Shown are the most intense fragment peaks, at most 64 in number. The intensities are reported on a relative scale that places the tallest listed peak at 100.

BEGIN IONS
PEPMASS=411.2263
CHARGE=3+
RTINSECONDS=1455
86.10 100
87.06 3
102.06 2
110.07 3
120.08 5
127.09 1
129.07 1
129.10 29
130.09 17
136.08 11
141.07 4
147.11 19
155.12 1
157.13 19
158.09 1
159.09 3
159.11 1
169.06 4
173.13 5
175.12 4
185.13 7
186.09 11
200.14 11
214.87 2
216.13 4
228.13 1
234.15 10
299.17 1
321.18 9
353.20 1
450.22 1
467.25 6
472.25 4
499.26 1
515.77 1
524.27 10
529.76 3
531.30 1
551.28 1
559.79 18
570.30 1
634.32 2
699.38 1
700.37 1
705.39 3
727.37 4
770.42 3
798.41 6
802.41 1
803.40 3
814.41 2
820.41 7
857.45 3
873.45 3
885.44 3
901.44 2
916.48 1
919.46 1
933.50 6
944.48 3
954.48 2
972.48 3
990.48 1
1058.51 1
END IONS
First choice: IANIDRVESSK
Chance of being right: 0.99
Modifications: none | Chemical formula: C51H90N16O19 | Calculated monoisotopic mass: 1230.6568 Da | Precursor mass error: +0.2 ppm | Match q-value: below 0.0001 | Neutral mass: 1230.657 Da | Order taken from the database: R6-V7
Assignments:
mz,ion
147.11,y1
234.15,y2
321.18,y3
450.22,y4
705.39,y6
353.20,y6^2+
820.41,y7
933.50,y8
467.25,y8^2+
524.27,y9^2+
559.79,y10^2+
185.13,b2
299.17,b3
129.10,y1-18
130.09,y1-17
216.13,y2-18
802.41,y7-18
803.40,y7-17
916.48,y8-17
515.77,y9-17^2+
551.28,y10-17^2+
157.13,a2
158.09,internal-AN-28
186.09,internal-AN
200.14,internal-NI-28
228.13,internal-NI
499.26,internal-NIDR
86.10,L/I immonium
87.06,N immonium
102.06,E immonium

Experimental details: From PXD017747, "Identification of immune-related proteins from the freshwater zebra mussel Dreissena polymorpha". Taxonomy: Dreissena polymorpha. The enzyme used for digestion was trypsin. The instrument used was Q Exactive HF.